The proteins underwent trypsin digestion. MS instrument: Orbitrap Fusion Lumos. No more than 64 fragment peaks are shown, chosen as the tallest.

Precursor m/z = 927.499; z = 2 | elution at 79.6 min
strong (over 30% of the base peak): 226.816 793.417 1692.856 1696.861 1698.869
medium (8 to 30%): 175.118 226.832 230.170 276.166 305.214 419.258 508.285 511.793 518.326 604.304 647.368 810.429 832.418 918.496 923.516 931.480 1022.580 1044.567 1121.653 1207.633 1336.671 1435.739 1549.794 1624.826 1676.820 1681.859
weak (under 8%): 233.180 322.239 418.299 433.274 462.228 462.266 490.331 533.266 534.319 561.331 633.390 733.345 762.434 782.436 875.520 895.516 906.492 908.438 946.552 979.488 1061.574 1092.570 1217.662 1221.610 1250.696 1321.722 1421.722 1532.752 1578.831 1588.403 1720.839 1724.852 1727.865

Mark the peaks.
m/z 175.118: y1
m/z 276.166: y2
m/z 305.214: intact tag
m/z 419.258: b1
m/z 462.228: y4
m/z 490.331: a2
m/z 518.326: b2
m/z 533.266: y5
m/z 604.304: y6
m/z 647.368: b3
m/z 733.345: y7
m/z 782.436: a4
m/z 810.429: b4
m/z 832.418: y8
m/z 895.516: a5
m/z 906.492: b5-NH3
m/z 918.496: p-H2O²⁺
m/z 923.516: b5
m/z 931.480: y9
m/z 1022.580: b6
m/z 1044.567: y10
m/z 1121.653: b7
m/z 1207.633: y11
m/z 1250.696: b8
m/z 1321.722: b9
m/z 1336.671: y12
m/z 1435.739: y13
m/z 1578.831: b12

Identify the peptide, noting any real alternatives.
[+304.2071]-NVEYLVVEAAGETR, confident, 99%

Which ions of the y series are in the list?
y1, y2, y4, y5, y6, y7, y8, y9, y10, y11, y12 and y13.

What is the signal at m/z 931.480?
m/z 931.480 is identified as y9, representing the last 9 residues (VVEAAGETR), charge 1+.

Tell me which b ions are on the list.
b1, b2, b3, b4, b5, b6, b7, b8, b9 and b12.

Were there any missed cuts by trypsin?
None.